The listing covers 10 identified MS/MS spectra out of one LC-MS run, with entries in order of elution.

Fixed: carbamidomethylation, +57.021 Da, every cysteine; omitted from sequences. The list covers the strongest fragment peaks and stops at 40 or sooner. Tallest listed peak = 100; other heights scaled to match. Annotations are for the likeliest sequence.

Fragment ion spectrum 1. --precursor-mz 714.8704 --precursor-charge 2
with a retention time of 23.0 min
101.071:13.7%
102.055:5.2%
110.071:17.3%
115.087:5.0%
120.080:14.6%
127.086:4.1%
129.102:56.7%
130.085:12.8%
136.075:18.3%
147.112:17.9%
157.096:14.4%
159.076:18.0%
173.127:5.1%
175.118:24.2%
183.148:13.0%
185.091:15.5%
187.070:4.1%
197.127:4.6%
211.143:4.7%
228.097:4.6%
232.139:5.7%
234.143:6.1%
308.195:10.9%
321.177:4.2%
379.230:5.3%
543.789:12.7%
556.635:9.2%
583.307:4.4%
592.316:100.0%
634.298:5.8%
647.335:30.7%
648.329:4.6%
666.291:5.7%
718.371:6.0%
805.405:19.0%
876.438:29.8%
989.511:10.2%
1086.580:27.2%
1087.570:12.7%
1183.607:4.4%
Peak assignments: y1-H2O = 129.102, y1-NH3 = 130.085, y1 = 147.112, int SP-CO = 157.096, b2 = 159.076, int PI-CO = 183.148, int SP = 185.091, int PI = 211.143, b3-H2O = 228.097, y2 = 234.143, int PPI = 308.195, y3 = 321.177, int PPIA = 379.230, y12++ = 543.789, y13-H2O++ = 583.307, y13++ = 592.316, y7 = 647.335, y8 = 718.371, y9 = 805.405, y10 = 876.438, y11 = 989.511, y12 = 1086.580
Rank 1: SASPPIASAPSAASSK [0.99]

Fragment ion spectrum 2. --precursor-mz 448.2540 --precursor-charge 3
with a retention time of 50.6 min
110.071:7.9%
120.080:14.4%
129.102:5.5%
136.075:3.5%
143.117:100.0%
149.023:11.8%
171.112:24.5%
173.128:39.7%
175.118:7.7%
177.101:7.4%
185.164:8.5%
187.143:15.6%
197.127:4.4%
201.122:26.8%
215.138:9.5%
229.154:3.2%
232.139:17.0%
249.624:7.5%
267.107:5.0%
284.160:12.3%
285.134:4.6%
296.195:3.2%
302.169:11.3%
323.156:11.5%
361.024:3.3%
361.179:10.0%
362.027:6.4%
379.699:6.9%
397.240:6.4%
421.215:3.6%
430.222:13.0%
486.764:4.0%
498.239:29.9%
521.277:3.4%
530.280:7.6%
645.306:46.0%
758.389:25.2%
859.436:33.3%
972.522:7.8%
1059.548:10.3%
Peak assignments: immonium H = 110.071, immonium F = 120.080, a2 = 143.117, b2 = 171.112, int IS-CO = 173.128, y1 = 175.118, int LT-CO = 187.143, int LT-H2O = 197.127, int IS = 201.122, int LT = 215.138, y2 = 232.139, y4++ = 249.624, int HE = 267.107, int SLT-H2O = 284.160, int FH = 285.134, int SLT = 302.169, y5++ = 323.156, y3 = 361.179, y6++ = 379.699, y7-H2O++ = 421.215, y7++ = 430.222, y8++ = 486.764, y4 = 498.239, y9-H2O++ = 521.277, y9++ = 530.280, y5 = 645.306, y6 = 758.389, y7 = 859.436, y8 = 972.522, y9 = 1059.548
Rank 1: AVISLTLFHEGR [0.99]

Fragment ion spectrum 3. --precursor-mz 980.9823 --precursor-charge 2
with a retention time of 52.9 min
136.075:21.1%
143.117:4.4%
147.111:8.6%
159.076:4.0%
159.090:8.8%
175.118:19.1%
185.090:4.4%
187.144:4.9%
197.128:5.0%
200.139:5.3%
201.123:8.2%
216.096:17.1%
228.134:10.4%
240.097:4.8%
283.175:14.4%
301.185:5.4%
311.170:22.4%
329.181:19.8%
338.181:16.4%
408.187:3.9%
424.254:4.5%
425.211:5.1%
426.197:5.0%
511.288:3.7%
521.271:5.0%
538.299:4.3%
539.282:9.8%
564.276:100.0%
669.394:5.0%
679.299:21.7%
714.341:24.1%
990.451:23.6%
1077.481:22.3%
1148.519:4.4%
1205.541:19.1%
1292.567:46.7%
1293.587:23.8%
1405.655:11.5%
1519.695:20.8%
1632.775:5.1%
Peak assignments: immonium Y = 136.075, int GT = 159.076, y1 = 175.118, int SP = 185.090, int PV = 197.128, int IN-CO = 200.139, int IS = 201.123, b3 = 216.096, int IN = 228.134, a4 = 301.185, b4-H2O = 311.170, b4 = 329.181, y2 = 338.181, b5-H2O = 424.254, b6-H2O = 538.299, b6-NH3 = 539.282, y4 = 564.276, b7 = 669.394, y5 = 679.299, y8 = 990.451, y9 = 1077.481, y10 = 1148.519, y11 = 1205.541, y12 = 1292.567, y13 = 1405.655, y14 = 1519.695, y15 = 1632.775
Rank 1: GGTIINISGASPVDDPEYR [0.99]

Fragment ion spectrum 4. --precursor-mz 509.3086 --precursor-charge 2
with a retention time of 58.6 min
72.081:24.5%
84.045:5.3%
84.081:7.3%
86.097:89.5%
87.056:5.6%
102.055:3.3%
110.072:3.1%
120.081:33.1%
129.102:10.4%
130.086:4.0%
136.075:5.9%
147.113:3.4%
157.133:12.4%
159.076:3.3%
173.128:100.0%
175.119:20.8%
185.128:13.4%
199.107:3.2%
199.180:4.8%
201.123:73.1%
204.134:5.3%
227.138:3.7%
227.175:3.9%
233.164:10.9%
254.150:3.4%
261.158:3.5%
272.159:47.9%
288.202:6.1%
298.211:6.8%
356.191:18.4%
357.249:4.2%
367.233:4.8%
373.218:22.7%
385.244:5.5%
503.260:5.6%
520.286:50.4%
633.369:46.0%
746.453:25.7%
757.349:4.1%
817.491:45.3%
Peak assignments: immonium L/I = 86.097, immonium F = 120.081, int LA-CO = 157.133, a2 = 173.128, y1 = 175.119, int LA = 185.128, int PT = 199.107, int LL-CO = 199.180, b2 = 201.123, int LL = 227.175, int LF-CO = 233.164, b3-H2O = 254.150, int LF = 261.158, b3 = 272.159, int LAL = 298.211, y3-NH3 = 356.191, a4 = 357.249, b4-H2O = 367.233, y3 = 373.218, b4 = 385.244, y4-NH3 = 503.260, y4 = 520.286, y5 = 633.369, y6 = 746.453, y7 = 817.491
Rank 1: SLALLFPTR [0.99]

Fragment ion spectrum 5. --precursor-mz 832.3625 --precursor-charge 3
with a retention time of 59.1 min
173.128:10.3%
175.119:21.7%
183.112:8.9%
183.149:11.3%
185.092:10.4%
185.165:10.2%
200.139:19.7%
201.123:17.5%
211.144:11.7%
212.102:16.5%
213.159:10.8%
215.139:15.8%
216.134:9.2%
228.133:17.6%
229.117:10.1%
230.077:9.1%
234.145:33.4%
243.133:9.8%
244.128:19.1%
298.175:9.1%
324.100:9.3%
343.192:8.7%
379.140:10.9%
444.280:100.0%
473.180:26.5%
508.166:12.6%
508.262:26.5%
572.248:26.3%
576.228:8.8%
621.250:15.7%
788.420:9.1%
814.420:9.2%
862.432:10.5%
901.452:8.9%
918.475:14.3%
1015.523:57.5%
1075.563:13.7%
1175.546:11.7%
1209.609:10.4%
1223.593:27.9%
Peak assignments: int LS-CO = 173.128, int LS-H2O = 183.112, int PL-CO = 183.149, int PS = 185.092, int NI-CO = 200.139, int LS = 201.123, int PL = 211.144, y2-H2O = 216.134, int NI = 228.133, int DN = 230.077, y2 = 234.145, int PLS = 298.175, int YC = 324.100, int CFA = 379.140, y4 = 444.280, int PSCQ = 473.180, b4 = 508.166, y9++ = 508.262, int PSCQV = 572.248, b5 = 621.250, y8 = 918.475, y9 = 1015.523, y10 = 1175.546
Rank 1: YDDNIYCFASACPSCQVPLSK [0.90]

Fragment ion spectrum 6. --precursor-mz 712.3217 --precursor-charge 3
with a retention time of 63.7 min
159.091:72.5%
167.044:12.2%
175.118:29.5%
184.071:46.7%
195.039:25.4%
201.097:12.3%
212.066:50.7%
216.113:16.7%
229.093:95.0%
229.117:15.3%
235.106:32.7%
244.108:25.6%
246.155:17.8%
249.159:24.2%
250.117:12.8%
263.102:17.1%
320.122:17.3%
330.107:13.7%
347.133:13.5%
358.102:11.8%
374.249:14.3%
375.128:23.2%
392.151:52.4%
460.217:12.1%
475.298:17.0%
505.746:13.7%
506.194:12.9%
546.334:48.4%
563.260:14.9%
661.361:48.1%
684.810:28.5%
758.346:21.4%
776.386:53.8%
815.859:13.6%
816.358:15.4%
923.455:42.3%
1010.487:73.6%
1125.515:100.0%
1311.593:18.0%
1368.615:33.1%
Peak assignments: immonium W = 159.091, y1 = 175.118, a2 = 201.097, b2-NH3 = 212.066, int GW-CO = 216.113, b2 = 229.093, int ID = 229.117, int SF = 235.106, int GW = 244.108, y2 = 246.155, int DF = 263.102, int DFG = 320.122, y3 = 374.249, b3-NH3 = 375.128, b3 = 392.151, y4 = 475.298, y9++ = 505.746, y5 = 546.334, y10++ = 563.260, y6 = 661.361, y12++ = 684.810, y13++ = 758.346, y7 = 776.386, y14++ = 815.859, y14++ isotope = 816.358, y8 = 923.455, y9 = 1010.487, y10 = 1125.515, y11 = 1311.593, y12 = 1368.615
Rank 1: NNYIDFGWDSFDDATKAR [0.99]

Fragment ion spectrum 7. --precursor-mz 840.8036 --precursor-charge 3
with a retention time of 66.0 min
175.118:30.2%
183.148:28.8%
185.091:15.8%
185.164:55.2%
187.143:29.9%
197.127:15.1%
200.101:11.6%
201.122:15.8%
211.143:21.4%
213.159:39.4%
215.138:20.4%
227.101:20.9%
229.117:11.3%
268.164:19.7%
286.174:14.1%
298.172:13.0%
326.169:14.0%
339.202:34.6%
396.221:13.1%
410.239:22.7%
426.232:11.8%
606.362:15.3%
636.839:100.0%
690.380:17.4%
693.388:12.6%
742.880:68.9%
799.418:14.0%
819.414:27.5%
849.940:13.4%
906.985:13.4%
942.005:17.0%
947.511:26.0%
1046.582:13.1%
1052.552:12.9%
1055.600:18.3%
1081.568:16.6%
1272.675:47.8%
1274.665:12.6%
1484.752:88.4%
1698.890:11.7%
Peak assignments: y1 = 175.118, int PL-CO = 183.148, int SP = 185.091, a2 = 185.164, int LT-CO = 187.143, int LT-H2O = 197.127, int QA = 200.101, int EV-CO = 201.122, int PL = 211.143, b2 = 213.159, int LT = 215.138, int PE = 227.101, int EV = 229.117, int ALT-H2O = 268.164, int ALT = 286.174, int SPL = 298.172, int IPD = 326.169, int PLQ = 339.202, int PLQA = 410.239, int SPLQ = 426.232, y11++ = 636.839, y6 = 690.380, y13++ = 742.880, y14++ = 799.418, y7 = 819.414, y15++ = 849.940, y17++ = 942.005, y8 = 947.511, y9 = 1046.582, y11 = 1272.675, y13 = 1484.752, y15 = 1698.890
Rank 1: IVSPLQALTIPDPEVKEEITTAR [0.99]

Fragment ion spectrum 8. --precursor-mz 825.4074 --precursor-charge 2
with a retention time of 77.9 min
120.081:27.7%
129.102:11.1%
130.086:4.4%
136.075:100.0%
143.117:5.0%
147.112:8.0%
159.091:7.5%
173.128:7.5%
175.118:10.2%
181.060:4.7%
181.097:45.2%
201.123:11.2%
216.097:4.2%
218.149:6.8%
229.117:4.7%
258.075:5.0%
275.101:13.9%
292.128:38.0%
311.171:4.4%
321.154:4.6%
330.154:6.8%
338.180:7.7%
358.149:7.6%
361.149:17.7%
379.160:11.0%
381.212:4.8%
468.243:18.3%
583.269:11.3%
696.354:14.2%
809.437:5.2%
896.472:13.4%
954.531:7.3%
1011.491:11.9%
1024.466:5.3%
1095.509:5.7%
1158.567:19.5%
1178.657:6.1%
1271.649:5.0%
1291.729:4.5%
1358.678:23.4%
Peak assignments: immonium F = 120.081, y1-H2O = 129.102, y1-NH3 = 130.086, immonium Y = 136.075, y1 = 147.112, y2-NH3 = 201.123, int QS = 216.097, y2 = 218.149, int LD = 229.117, b2-NH3 = 275.101, b2 = 292.128, b3-H2O = 361.149, b3 = 379.160, y3 = 381.212, y4 = 468.243, y5 = 583.269, y6 = 696.354, y7 = 809.437, y8 = 896.472, y9 = 1011.491, y10 = 1158.567, y11 = 1271.649, y12 = 1358.678
Rank 1: YQSLFDSILDSYAK [0.99]

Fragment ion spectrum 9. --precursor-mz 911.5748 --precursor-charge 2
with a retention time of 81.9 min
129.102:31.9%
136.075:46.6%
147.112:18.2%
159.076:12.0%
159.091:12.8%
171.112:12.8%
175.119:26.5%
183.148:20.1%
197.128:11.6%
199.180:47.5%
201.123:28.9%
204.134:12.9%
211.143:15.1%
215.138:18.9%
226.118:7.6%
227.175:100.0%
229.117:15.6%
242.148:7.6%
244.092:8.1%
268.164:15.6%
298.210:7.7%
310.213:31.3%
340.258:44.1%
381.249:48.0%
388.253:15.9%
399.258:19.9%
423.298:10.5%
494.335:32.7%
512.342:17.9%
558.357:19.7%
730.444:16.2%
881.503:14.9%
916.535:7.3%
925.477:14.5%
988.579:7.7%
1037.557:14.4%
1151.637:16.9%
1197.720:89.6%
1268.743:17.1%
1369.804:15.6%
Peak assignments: y1-H2O = 129.102, y1 = 147.112, int AS = 159.076, int GI = 171.112, int PI-CO = 183.148, int LT-H2O = 197.128, a2 = 199.180, int VT = 201.123, y2 = 204.134, int PI = 211.143, int LT = 215.138, b2 = 227.175, int AGI = 242.148, int IAL = 298.210, b3 = 340.258, y4 = 388.253, int LLTA = 399.258, y6 = 558.357, y8 = 730.444, y10 = 916.535, y13 = 1197.720, y14 = 1268.743, y15 = 1369.804
Rank 1: LILLTAPIASVTAGIALGK [0.99]

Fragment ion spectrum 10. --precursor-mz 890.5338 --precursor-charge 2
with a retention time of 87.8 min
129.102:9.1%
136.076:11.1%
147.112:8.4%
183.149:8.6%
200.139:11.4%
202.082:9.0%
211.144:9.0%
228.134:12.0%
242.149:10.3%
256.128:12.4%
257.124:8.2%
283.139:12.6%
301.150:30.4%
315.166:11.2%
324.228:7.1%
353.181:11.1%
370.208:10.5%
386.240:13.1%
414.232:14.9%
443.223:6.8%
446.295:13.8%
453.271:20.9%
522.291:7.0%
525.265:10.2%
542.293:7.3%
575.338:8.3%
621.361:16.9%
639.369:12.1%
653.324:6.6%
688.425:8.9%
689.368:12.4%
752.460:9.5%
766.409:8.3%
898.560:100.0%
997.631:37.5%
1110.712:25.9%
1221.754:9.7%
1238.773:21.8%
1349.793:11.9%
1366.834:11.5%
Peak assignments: y1-H2O = 129.102, y1 = 147.112, int PL-CO = 183.149, int NL-CO = 200.139, int SN = 202.082, int PL = 211.144, int NL = 228.134, int LQ = 242.149, int QQ = 257.124, b3-H2O = 283.139, b3 = 301.150, int SNL = 315.166, int PLL = 324.228, int LQQ = 370.208, a4 = 386.240, b4 = 414.232, int SNLQ = 443.223, y4 = 446.295, int PLLE = 453.271, b5-NH3 = 525.265, b5 = 542.293, y5 = 575.338, int PLLESV = 639.369, b6-NH3 = 653.324, y6 = 688.425, b7-NH3 = 766.409, y8 = 898.560, y9 = 997.631, y10 = 1110.712, y11-NH3 = 1221.754, y11 = 1238.773, y12-NH3 = 1349.793, y12 = 1366.834
Rank 1: VSNLQQLVPLLESVIK [0.99]

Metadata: Sample species: Phaeodactylum tricornutum. Cells grown in Mf medium, then 3 days iron-deficient ± 1 µM Ga(III)-DFCH; sonication with digitonin, acetone precipitation, trypsin digestion, ZipTip desalting; nanoLC C18 50 cm, 2 h gradient, Q Exactive Plus, HCD Top20 DDA. The sample: material: cells. Cleaved with trypsin. For these measurements the instrument was Q Exactive Plus.